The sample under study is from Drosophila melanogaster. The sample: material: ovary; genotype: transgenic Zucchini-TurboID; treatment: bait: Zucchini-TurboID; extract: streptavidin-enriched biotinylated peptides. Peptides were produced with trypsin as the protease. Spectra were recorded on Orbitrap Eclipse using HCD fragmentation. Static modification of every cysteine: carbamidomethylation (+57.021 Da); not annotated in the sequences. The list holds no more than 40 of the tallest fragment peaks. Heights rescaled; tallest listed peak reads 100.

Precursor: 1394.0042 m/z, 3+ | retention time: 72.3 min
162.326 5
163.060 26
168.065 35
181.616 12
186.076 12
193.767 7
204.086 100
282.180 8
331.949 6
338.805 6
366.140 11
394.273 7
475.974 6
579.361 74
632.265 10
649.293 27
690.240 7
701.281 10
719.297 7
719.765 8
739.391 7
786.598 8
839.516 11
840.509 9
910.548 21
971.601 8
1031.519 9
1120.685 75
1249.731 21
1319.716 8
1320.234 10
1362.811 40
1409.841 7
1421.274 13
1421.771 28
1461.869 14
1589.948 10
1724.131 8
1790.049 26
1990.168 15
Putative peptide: no reliable match